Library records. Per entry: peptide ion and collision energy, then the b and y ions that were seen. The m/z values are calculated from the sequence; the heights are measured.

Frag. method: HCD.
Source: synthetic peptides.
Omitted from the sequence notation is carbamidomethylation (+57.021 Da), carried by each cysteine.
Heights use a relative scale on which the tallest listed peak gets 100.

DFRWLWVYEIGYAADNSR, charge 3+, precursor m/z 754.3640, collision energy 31
175.119|15 "y1"
376.194|20 "y3"
398.683|3 "y7^2"
452.727|5 "b6^2"
491.221|13 "y4"
502.261|5 "b7^2"
562.258|41 "y5"
633.295|46 "y6"
648.314|15 "b9^2"
718.367|17 "b5"
796.358|34 "y7"
853.380|100 "y8"
904.446|30 "b6"
966.464|24 "y9"
1003.515|46 "b7"
1095.506|11 "y10"
1258.570|4 "y11"
1295.621|43 "b9"
1465.726|10 "b11"

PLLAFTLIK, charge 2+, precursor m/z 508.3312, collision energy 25
147.113|10 "y1"
211.144|63 "b2"
260.197|5 "y2"
324.228|17 "b3"
373.281|2 "y3"
395.265|7 "b4"
459.805|1 "y8^2"
474.329|3 "y4"
542.334|2 "b5"
621.397|12 "y5"
643.381|3 "b6"
692.434|37 "y6"
756.465|4 "b7"
805.518|100 "y7"
869.549|2 "b8"
918.602|24 "y8"

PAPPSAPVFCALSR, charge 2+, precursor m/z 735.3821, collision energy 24
169.097|2 "b2"
175.119|1 "y1"
266.150|1 "b3"
363.203|1 "b4"
450.235|1 "b5"
521.272|1 "b6"
602.811|2 "y11^2"
651.337|100 "y12^2"
686.856|2 "y13^2"
753.371|1 "y6"
949.492|3 "y8"
1020.530|1 "y9"
1107.562|1 "y10"
1204.614|3 "y11"
1301.667|1 "y12"